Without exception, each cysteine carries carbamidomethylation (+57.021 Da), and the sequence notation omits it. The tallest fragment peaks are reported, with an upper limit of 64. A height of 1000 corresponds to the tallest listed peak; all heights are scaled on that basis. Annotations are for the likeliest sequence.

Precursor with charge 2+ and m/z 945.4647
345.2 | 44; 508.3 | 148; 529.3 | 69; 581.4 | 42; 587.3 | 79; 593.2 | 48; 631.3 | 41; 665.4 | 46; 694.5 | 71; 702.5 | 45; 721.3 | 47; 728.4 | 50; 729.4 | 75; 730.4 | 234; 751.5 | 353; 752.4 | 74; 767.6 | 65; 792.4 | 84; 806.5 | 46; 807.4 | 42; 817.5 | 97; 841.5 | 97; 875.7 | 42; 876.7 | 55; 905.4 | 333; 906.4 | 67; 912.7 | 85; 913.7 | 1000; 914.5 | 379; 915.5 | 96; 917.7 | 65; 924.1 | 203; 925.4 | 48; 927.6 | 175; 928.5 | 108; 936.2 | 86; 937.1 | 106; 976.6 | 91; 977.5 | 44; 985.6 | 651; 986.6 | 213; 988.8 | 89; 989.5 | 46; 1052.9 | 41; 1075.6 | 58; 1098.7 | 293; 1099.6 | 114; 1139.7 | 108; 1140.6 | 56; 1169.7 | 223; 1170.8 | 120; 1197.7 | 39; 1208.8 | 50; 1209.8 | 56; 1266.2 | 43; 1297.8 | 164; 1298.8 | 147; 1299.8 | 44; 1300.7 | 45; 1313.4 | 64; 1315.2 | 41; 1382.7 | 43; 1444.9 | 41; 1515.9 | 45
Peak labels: y3 at 345.2; y4 at 508.3; b5 at 593.2; y6 at 694.5; b6 at 721.3; y7 at 751.5; y7 isotope at 752.4; b7 at 792.4; b8 at 905.4; b8 isotope at 906.4; y8 at 914.5; y8 isotope at 915.5; b9 at 976.6; b9 isotope at 977.5; y9 at 985.6; y9 isotope at 986.6; y10 at 1098.7; y10 isotope at 1099.6; b10 at 1139.7; b10 isotope at 1140.6; y11 at 1169.7; y11 isotope at 1170.8; y12 at 1297.8; y12 isotope at 1298.8; b13 at 1382.7; y13 at 1444.9; y14 at 1515.9
Assignment: KDMAM(+15.99)QAIAYGSVYVAR
Estimated confidence: likely
Lower-ranked matches: KDM(+15.99)AMQAIAYGSVYVAR (unlikely)
The peaks do not settle the modification site.

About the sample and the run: The sample was taken from Cutibacterium granulosum DSM 20700. Enzymatic digestion was performed using trypsin. Recorded with CID fragmentation (instrument: Orbitrap Fusion Lumos). Expect fragment mass errors of up to 0.5 m/z.